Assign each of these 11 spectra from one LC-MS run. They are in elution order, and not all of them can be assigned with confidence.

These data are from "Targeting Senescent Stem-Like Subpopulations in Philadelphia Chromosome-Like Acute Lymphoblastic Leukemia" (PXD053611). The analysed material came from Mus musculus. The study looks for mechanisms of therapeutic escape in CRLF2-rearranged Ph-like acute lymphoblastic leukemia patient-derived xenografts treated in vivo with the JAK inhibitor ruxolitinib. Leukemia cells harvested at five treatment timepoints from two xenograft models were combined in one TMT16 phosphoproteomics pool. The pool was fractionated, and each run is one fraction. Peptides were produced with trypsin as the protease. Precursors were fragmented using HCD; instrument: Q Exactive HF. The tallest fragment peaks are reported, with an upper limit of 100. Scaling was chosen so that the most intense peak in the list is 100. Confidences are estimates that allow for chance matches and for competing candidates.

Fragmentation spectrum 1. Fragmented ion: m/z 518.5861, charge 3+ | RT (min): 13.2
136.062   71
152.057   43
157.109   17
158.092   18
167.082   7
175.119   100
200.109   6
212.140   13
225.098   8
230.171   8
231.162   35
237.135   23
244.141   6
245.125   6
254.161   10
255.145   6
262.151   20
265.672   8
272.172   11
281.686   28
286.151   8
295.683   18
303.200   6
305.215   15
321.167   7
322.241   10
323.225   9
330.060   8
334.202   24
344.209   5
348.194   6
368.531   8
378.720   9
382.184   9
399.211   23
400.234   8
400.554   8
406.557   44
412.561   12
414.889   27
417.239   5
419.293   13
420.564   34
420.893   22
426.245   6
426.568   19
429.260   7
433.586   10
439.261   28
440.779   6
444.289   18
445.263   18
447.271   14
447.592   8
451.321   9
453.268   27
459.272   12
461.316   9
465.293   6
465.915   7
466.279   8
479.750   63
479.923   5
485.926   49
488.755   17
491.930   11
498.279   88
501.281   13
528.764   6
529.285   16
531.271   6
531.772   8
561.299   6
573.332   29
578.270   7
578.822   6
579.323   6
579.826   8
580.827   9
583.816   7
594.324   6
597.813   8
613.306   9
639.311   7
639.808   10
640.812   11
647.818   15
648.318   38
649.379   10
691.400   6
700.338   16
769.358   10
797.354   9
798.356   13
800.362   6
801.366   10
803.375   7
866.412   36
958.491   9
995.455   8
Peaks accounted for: y_1 +R = 175.119; y_2 +S = 262.151; y_3 +H = 399.211; y_3++ = 200.109; y_4 +V = 498.279; y_5 +D = 613.306; y_6 +S = 700.338; b_1 +[TMTpro]-R = 461.316; b_1++ = 231.162; b_2++ +E = 295.683; b_3++ +P = 344.209; b_7++ = 578.270; y_1-H2O = 157.109; y_1-NH3 = 158.092; y_2-H2O = 244.141; y_2-NH3 = 245.125; y_3-NH3 = 382.184; y_7-H3PO4 = 769.358; y_8-H3PO4 = 866.412; y_9-H3PO4 = 995.455; b_2-NH3 = 573.332; b_4-H3PO4++ = 378.720; b_6-H3PO4 = 958.491; b_6-H3PO4++ = 479.750; b_7-H3PO4++ = 529.285; b_8-H3PO4++ = 597.813; prec-H3PO4+++ = 485.926; whole tag = 305.215
Sequence: [TMTpro]-REPS[Phospho]SDVHSR (prob. 99%)
Calculated mass: 1552.7320 Da; Source protein: Nuclear cap-binding protein subunit 3 (Ncbp3, Q8BZR9)

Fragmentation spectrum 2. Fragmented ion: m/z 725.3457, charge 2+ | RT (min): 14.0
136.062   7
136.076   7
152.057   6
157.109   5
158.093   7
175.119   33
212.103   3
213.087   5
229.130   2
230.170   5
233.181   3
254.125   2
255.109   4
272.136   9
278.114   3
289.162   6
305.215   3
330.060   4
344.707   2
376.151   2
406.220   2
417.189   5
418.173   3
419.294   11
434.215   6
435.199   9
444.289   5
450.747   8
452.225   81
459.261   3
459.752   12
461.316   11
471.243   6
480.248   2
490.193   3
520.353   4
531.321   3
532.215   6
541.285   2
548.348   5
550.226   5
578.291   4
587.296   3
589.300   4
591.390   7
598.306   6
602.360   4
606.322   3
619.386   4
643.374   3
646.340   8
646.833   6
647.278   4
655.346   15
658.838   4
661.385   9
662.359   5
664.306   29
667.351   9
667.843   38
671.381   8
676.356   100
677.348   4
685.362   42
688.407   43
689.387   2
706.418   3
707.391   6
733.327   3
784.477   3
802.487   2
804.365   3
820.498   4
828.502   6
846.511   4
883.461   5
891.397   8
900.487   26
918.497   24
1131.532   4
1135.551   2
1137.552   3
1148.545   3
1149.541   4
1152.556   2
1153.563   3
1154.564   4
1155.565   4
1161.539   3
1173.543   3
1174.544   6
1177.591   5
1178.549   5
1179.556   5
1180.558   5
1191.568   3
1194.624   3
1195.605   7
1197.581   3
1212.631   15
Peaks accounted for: y_1 +R = 175.119; y_2 +N = 289.162; y_3 +Y = 452.225; y_5 +PD = 664.306; b_1 +[TMTpro]-R = 461.316; b_2 +S = 548.348; b_3 +A = 619.386; y_1-H2O = 157.109; y_1-NH3 = 158.093; y_2-NH3 = 272.136; y_3-H2O = 434.215; y_3-NH3 = 435.199; y_4-NH3 = 550.226; y_5-NH3 = 647.278; y_6-H3PO4 = 733.327; y_7-H3PO4 = 804.365; y_8-H3PO4 = 891.397; b_2-NH3 = 531.321; b_3-NH3 = 602.360; b_4-H3PO4 = 688.407; b_4-H3PO4++ = 344.707; b_6-H3PO4 = 900.487; b_6-H3PO4++ = 450.747; b_8-H3PO4 = 1177.591; b_8-H3PO4++ = 589.300; a_2 = 520.353; a_3 = 591.390; prec-H3PO4++ = 676.356; int PD = 213.087; int YN = 278.114; int PDY = 376.151; int PDYN = 490.193; imm Y = 136.076; whole tag = 305.215
Sequence: [TMTpro]-RSAS[Phospho]PDYNR (prob. 99%)
Calculated mass: 1448.6734 Da; Source protein: E3 ubiquitin-protein ligase TRIP12 (Trip12, G5E870)

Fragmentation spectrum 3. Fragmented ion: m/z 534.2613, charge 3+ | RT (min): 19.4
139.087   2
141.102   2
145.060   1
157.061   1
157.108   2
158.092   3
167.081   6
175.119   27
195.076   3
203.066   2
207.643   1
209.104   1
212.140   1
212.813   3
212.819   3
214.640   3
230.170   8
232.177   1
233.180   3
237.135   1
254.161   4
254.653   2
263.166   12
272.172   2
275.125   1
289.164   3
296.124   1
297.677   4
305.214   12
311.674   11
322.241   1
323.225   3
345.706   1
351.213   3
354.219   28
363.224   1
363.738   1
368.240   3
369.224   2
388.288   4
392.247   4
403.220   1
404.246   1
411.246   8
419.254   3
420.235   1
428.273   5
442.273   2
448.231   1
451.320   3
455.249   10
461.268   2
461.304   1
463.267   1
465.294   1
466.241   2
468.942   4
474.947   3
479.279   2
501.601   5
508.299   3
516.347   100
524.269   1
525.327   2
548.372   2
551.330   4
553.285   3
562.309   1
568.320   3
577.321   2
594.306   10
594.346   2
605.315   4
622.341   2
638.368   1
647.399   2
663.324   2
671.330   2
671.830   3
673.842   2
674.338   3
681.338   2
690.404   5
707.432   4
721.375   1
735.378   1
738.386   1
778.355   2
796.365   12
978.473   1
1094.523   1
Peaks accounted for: y_1 +R = 175.119; y_3 +PR = 428.273; y_3++ = 214.640; y_4 +P = 525.327; y_4++ = 263.166; b_1 +[TMTpro]-S = 392.247; b_2 +S = 479.279; b_3 +D = 594.306; b_4 +S = 681.338; b_5 +D = 796.365; y_1-H2O = 157.108; y_1-NH3 = 158.092; y_3-NH3 = 411.246; y_4-NH3 = 508.299; y_4-NH3++ = 254.653; y_5-H3PO4 = 594.346; y_5-H3PO4++ = 297.677; y_6-H3PO4 = 707.432; y_6-H3PO4++ = 354.219; y_8-H3PO4++ = 455.249; b_2-H2O = 461.268; b_4-H2O = 663.324; b_5-H2O = 778.355; b_7-H3PO4 = 978.473; prec-H3PO4+++ = 501.601; int PPR = 351.213; whole tag = 305.214
Sequence: [TMTpro]-SSDSDLS[Phospho]PPRR (prob. 99%)
Calculated mass: 1599.7579 Da; Source protein: BUD13 homolog (Bud13, Q8R149)

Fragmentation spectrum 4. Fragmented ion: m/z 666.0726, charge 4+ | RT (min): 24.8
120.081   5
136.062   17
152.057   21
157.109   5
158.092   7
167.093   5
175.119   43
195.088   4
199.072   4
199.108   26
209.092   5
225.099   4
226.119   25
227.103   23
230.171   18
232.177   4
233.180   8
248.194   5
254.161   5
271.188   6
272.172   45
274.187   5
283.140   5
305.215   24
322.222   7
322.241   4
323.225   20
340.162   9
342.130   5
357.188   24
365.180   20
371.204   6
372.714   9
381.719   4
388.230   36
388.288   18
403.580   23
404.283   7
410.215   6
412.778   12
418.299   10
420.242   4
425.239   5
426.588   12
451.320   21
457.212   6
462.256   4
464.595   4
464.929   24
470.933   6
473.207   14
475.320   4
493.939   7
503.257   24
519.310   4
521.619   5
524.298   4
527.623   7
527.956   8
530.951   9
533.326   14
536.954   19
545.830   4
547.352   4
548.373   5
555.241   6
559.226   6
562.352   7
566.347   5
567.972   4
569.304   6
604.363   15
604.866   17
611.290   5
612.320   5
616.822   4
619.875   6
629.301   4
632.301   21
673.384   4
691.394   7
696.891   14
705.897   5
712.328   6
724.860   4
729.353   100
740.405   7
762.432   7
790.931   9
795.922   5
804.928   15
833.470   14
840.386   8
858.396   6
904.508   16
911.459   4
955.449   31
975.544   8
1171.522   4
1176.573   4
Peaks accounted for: y_1 +R = 175.119; y_2 +V = 274.187; y_3 +N = 388.230; y_4 +D = 503.257; y_5 +E = 632.301; y_6 +P = 729.353; y_6++ = 365.180; y_7 +E = 858.396; y_8 +P = 955.449; y_10 +SE = 1171.522; b_3+++ +[TMTpro]-RK[TMTpro]A = 322.222; b_4++ +E = 547.352; b_5++ +D = 604.866; b_5+++ = 403.580; y_1-H2O = 157.109; y_1-NH3 = 158.092; y_3-NH3 = 371.204; y_6-NH3 = 712.328; y_7-H2O = 840.386; b_7-H3PO4++ = 696.891; b_8-H3PO4++ = 740.405; b_9-H3PO4++ = 804.928; int PED = 342.130; int PEDNV = 555.241; whole tag = 305.215
Sequence: [TMTpro]-RK[TMTpro]AEDS[Phospho]DSEPEPEDNVR (prob. 85%) / [TMTpro]-RK[TMTpro]AEDSDS[Phospho]EPEPEDNVR (prob. 10%)
The doubt is over which residue is modified.
Calculated mass: 2660.2576 Da; Source protein: 5'-3' exoribonuclease 2 (Xrn2, Q9DBR1)

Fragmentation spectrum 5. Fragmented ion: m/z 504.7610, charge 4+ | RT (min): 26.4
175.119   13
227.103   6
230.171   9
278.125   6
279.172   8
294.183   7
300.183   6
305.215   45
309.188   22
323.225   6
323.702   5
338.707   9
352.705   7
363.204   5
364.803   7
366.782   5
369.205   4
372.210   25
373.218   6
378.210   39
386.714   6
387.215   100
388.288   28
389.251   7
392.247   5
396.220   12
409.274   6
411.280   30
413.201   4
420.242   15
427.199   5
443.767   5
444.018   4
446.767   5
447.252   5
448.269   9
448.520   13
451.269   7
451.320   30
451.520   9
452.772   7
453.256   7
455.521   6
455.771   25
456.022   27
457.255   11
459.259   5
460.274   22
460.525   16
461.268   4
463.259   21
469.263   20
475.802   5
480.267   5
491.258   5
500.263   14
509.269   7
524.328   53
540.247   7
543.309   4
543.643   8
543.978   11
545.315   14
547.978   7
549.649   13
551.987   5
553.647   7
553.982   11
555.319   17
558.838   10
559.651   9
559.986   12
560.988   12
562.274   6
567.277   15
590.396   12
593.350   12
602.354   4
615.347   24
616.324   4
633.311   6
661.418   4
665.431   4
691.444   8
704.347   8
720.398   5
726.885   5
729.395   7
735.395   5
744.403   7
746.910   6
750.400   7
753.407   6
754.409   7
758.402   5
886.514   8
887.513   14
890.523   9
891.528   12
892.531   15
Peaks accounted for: y_1 +K[TMTpro] = 451.320; y_4++ +LTR = 411.280; y_5++ +E = 475.802; y_6++ +P = 524.328; y_9++ +RSS[Phospho] = 729.395; b_1 +[TMTpro]-S = 392.247; y_2-NH3 = 590.396; y_3-NH3 = 691.444; y_7-H3PO4++ = 558.838; y_8-H3PO4++ = 602.354; b_2-H3PO4 = 461.268; b_3-H3PO4++ = 309.188; b_4-H3PO4++ = 352.705; prec-H3PO4++++ = 480.267; whole tag = 305.215
Sequence: [TMTpro]-SS[Phospho]RSS[Phospho]PELTRK[TMTpro] (prob. 90%) / [TMTpro]-S[Phospho]SRSS[Phospho]PELTRK[TMTpro] (prob. 5%)
The doubt is over which residue is modified.
Calculated mass: 2015.0099 Da; Source protein: Serine/arginine repetitive matrix protein 2 (Srrm2, Q8BTI8)

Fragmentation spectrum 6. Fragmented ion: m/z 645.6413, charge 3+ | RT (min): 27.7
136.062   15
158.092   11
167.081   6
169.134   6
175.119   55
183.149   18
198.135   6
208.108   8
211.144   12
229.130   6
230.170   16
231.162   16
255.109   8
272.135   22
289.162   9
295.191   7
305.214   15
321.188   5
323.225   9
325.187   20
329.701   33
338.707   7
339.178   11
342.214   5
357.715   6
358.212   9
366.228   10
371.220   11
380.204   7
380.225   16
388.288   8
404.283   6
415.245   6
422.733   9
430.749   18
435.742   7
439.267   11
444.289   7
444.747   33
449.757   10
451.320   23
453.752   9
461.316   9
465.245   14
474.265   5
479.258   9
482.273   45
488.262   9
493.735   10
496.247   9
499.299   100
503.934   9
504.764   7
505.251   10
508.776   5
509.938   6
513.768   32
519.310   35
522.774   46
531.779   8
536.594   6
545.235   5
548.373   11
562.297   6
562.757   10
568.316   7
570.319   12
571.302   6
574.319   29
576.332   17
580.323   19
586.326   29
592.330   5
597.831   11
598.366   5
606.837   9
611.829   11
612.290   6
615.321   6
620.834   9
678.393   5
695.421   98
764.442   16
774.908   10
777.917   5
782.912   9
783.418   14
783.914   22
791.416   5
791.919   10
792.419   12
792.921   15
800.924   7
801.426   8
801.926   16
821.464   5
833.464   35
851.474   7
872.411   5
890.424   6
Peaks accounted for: y_1 +R = 175.119; y_2 +N = 289.162; y_4 +PL = 499.299; y_5 +V = 598.366; y_6 +P = 695.421; b_1 +[TMTpro]-R = 461.316; b_1++ = 231.162; b_2++ +Q = 295.191; b_5++ +S[Phospho]TE = 493.735; y_1-NH3 = 158.092; y_2-NH3 = 272.135; y_4-NH3 = 482.273; y_6-NH3 = 678.393; y_7-H3PO4 = 764.442; y_8-H3PO4 = 851.474; b_3-H3PO4++ = 329.701; b_4-H3PO4++ = 380.225; b_5-H3PO4++ = 444.747; b_6-H3PO4++ = 488.262; int PLN = 325.187; whole tag = 305.214
Sequence: [TMTpro]-RQS[Phospho]TESS[Phospho]PVPLNR (prob. 65%) / [TMTpro]-RQST[Phospho]ESS[Phospho]PVPLNR (prob. 30%)
The doubt is over which residue is modified.
Source protein: Bromodomain adjacent to zinc finger domain protein 1A (Baz1a, O88379)

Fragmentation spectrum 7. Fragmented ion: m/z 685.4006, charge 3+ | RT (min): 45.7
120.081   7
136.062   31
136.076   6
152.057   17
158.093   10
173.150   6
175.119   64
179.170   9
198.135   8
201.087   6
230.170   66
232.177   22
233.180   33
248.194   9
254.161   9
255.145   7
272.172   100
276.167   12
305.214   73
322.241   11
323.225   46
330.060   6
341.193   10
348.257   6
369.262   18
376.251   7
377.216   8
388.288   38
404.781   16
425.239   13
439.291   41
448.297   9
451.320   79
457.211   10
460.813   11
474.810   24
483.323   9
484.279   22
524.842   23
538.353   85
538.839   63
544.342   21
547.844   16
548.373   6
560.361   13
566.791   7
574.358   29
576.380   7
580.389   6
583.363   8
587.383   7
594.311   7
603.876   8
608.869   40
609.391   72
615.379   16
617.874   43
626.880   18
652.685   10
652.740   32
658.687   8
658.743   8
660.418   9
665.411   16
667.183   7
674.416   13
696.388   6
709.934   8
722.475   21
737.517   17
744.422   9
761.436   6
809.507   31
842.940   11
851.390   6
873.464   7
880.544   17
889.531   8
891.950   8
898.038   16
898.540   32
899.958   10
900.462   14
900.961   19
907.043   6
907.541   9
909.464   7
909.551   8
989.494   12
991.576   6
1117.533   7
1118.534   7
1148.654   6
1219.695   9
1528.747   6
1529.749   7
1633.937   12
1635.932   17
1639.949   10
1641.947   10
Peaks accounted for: y_1 +K[TMTpro] = 451.320; y_2 +S = 538.353; y_3 +A = 609.391; y_4 +L = 722.475; y_5 +S = 809.507; y_6 +A = 880.544; b_1 +[TMTpro]-K[TMTpro] = 737.517; b_1++ = 369.262; b_2++ +A = 404.781; y_7-NH3 = 991.576; y_9-H3PO4 = 1148.654; y_10-H3PO4 = 1219.695; b_3-H3PO4++ = 439.291; b_4-H3PO4++ = 474.810; b_5-H3PO4++ = 538.839; b_6-H3PO4++ = 574.358; b_7-H3PO4++ = 617.874; b_8-H3PO4++ = 674.416; b_9-H3PO4++ = 709.934; prec-H3PO4+++ = 652.740; whole tag = 305.214
Sequence: [TMTpro]-K[TMTpro]AS[Phospho]AQASLASK[TMTpro] (prob. 99%)
Calculated mass: 2053.1754 Da; Source protein: Pericentriolar material 1 protein (Pcm1, Q9R0L6)

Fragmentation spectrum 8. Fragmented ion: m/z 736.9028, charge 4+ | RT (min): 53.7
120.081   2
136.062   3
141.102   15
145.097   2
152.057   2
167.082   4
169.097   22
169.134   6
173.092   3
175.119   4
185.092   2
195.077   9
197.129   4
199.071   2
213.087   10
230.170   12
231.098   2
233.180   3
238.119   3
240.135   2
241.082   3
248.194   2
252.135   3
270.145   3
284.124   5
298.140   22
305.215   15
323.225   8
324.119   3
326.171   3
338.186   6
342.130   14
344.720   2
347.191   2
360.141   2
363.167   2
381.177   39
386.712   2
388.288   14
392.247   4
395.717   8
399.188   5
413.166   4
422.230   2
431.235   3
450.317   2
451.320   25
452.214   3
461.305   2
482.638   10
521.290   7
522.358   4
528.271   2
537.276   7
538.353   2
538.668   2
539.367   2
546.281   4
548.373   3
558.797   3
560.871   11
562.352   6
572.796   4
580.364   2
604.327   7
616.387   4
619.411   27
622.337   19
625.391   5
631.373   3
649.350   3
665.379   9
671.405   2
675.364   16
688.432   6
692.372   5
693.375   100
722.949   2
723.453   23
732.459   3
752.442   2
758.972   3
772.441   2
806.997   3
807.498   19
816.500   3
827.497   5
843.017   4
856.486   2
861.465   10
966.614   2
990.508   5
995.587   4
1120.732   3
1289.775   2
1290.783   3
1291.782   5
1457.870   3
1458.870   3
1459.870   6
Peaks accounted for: y_1 +K[TMTpro] = 451.320; y_2 +A = 522.358; y_3 +P = 619.411; y_8++ = 772.441; y_10++ +PA = 856.486; b_1 +[TMTpro]-S = 392.247; b_2 +E = 521.290; b_3 +T = 622.337; b_4 +A = 693.375; b_6 +PA = 861.465; b_7 +E = 990.508; y_4-H3PO4 = 688.432; y_4-H3PO4++ = 344.720; y_5-H3PO4 = 1120.732; y_5-H3PO4++ = 560.871; y_6-H3PO4++ = 625.391; y_6-H2O++ = 665.379; y_8-H3PO4++ = 723.453; y_9-H3PO4++ = 758.972; y_10-H3PO4++ = 807.498; y_11-H3PO4++ = 843.017; b_3-H2O = 604.327; b_4-H2O = 675.364; int AP-CO = 141.102; int TA-CO = 145.097; int AP = 169.097; int PV-CO = 169.134; int TA = 173.092; int PV = 197.129; int ET-H2O = 213.087; int ET = 231.098; int APA = 240.135; int TAP-H2O = 252.135; int TAP = 270.145; int PAE = 298.140; int PVE = 326.171; int ETAP = 399.188; int EK[TMTpro] = 562.352; whole tag = 305.215
Sequence: [TMTpro]-SETAPAETAAPAPVEK[TMTpro]S[Phospho]PAK[TMTpro] (prob. 99%)
Calculated mass: 2943.5776 Da

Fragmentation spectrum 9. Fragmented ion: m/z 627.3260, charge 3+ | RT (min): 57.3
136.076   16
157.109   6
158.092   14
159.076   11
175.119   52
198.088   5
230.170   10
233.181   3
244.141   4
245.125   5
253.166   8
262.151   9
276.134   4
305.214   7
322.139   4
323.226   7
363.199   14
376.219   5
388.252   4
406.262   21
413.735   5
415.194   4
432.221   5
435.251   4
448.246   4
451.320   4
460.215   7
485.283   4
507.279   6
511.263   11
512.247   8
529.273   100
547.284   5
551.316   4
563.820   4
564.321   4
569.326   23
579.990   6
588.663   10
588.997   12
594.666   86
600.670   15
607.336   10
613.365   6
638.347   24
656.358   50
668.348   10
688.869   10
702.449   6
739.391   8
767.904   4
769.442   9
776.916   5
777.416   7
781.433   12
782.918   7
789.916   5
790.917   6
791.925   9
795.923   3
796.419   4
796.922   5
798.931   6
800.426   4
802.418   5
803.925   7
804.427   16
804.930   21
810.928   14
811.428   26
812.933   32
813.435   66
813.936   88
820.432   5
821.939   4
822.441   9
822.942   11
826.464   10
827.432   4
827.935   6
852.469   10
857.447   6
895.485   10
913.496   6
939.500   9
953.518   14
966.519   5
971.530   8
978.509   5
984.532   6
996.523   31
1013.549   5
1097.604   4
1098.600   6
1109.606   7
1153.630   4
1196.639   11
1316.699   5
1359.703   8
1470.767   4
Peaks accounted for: y_1 +R = 175.119; y_2 +S = 262.151; y_3 +T = 363.199; b_1 +[TMTpro]-T = 406.262; b_2 +Y = 569.326; b_3 +S = 656.358; b_4 +L = 769.442; b_5 +G = 826.464; b_6 +S = 913.496; b_7 +A = 984.532; y_1-H2O = 157.109; y_1-NH3 = 158.092; y_2-H2O = 244.141; y_2-NH3 = 245.125; y_4-H3PO4 = 432.221; y_5-H3PO4 = 529.273; y_8-H3PO4++ = 435.251; y_10-H3PO4 = 1013.549; y_10-H3PO4++ = 507.279; y_11-H3PO4++ = 563.820; y_12-H3PO4++ = 607.336; y_13-H3PO4++ = 688.869; b_2-H2O = 551.316; b_3-H2O = 638.347; b_6-H2O = 895.485; b_7-H2O = 966.519; prec-H3PO4+++ = 594.666; int SA = 159.076; imm Y = 136.076; whole tag = 305.214; y_11-H3PO4++ M+1 = 564.321
Sequence: [TMTpro]-TYSLGSALRPS[Phospho]TSR (prob. 98%)
Calculated mass: 1878.9525 Da; Source protein: Vimentin (Vim, P20152)

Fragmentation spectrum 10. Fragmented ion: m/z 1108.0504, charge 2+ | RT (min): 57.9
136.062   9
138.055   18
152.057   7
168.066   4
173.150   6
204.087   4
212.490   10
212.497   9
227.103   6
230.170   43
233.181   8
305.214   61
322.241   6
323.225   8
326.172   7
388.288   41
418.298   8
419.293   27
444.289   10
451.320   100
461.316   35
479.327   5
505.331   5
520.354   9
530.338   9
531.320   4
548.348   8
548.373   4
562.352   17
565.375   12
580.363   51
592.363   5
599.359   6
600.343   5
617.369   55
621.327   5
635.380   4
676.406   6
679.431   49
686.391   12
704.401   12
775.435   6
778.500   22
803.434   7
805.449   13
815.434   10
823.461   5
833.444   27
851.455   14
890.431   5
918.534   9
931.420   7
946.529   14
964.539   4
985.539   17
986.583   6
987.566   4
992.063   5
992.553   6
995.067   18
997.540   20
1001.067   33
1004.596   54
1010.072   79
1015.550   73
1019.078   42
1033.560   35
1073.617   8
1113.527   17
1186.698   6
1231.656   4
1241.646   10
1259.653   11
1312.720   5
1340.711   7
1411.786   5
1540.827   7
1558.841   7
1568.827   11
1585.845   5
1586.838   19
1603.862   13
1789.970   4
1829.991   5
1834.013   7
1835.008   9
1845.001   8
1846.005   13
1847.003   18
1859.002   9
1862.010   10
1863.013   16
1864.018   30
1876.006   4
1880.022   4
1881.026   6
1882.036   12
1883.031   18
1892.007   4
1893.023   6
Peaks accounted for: y_1 +K[TMTpro] = 451.320; y_2 +E = 580.363; y_3 +V = 679.431; y_4 +V = 778.500; y_6 +PE = 1004.596; b_1 +[TMTpro]-R = 461.316; b_2 +S = 548.348; b_3 +S = 635.380; b_5 +S[Phospho]E = 931.420; y_2-H2O = 562.352; y_6-H2O = 986.583; y_6-NH3 = 987.566; y_7-H3PO4 = 1073.617; y_8-H3PO4 = 1186.698; b_2-H2O = 530.338; b_2-NH3 = 531.320; b_3-H2O = 617.369; b_4-H3PO4 = 704.401; b_5-H3PO4 = 833.444; b_6-H3PO4 = 946.529; b_7-H3PO4 = 1113.527; a_2 = 520.354; int PEV = 326.172; whole tag = 305.214
Sequence: [TMTpro]-RSSS[Phospho]ELS[Phospho]PEVVEK[TMTpro] (prob. 80%) / [TMTpro]-RSS[Phospho]SELS[Phospho]PEVVEK[TMTpro] (prob. 20%)
The doubt is over which residue is modified.
Source protein: Serine/arginine repetitive matrix protein 2 (Srrm2, Q8BTI8)

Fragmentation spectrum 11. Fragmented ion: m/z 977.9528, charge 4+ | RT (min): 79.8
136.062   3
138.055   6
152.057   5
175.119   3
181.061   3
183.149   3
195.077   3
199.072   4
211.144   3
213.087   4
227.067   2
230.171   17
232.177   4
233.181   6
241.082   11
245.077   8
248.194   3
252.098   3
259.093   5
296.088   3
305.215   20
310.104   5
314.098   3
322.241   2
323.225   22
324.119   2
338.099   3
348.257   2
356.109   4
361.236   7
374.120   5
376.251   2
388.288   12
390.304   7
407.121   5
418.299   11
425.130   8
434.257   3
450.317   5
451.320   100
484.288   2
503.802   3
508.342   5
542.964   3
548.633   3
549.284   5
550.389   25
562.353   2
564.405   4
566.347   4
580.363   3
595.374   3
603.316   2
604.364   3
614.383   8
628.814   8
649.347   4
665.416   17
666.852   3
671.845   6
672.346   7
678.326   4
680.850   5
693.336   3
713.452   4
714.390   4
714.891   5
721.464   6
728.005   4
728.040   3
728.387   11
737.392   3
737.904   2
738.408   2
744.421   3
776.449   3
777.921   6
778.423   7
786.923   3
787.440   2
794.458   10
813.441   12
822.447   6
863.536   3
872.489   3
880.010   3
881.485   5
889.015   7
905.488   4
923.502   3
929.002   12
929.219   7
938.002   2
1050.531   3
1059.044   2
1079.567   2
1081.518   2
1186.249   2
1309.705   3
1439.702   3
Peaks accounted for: y_1 +K[TMTpro] = 451.320; y_3 +NR = 721.464; y_3++ = 361.236; y_6++ +VAD = 503.802; y_9 +SSE = 1309.705; y_13++ = 881.485; b_1 +[TMTpro]-E = 434.257; b_2 +D = 549.284; b_3 +E = 678.326; b_8++ = 628.814; b_9++ +E = 693.336; y_13-H2O++ = 872.489; whole tag = 305.215
Sequence: [TMTpro]-EDEIRGHDEGS[Phospho]S[Phospho]LEEPLIESSEVADNRK[TMTpro] (prob. 85%) / another sequence or form (prob. 15%)
Calculated mass: 3907.8011 Da; Source protein: Zinc finger protein Helios (Ikzf2, P81183)